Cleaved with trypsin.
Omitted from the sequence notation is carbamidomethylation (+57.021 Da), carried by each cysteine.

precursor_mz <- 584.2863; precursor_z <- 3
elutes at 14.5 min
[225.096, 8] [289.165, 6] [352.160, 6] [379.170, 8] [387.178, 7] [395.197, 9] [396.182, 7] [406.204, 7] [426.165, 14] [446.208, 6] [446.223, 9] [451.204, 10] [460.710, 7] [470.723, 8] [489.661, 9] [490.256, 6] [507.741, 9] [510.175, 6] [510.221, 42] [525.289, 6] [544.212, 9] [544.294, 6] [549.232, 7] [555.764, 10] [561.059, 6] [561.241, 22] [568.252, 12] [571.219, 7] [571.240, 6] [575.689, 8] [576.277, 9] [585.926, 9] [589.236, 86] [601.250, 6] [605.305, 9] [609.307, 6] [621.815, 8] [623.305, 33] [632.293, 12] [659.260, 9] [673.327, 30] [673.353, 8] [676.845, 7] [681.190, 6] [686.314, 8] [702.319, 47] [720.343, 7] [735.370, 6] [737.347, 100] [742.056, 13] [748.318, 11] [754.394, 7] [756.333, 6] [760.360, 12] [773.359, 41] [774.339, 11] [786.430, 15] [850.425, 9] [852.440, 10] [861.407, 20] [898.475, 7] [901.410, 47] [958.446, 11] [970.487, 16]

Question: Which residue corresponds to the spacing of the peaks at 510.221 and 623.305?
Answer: Spacing 113.084 -> leucine or isoleucine (L/I), residue mass 113.084.

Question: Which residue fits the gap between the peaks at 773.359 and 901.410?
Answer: A gap of 128.051 fits glutamine (Q), residue mass 128.059.

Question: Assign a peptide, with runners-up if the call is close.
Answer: SHSNYLAQINIDM(ox)TK (confidence 0.99)

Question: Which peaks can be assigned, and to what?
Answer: b2 225.096, b7^2+ 387.178, y3 395.197, b4 426.165, y4-CH4SO 446.223, b8^2+ 451.204, y4 510.221, b10-H2O^2+ 555.764, a5 561.241, b5-H2O 571.219, b5 589.236, y5-H2O 605.305, y5 623.305, y6-CH4SO 673.353, b6 702.319, y6 737.347, b7-NH3 756.333, b7 773.359, y7-CH4SO 786.430, y7 850.425, b8 901.410

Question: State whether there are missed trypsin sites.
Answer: Missed cleavages: none.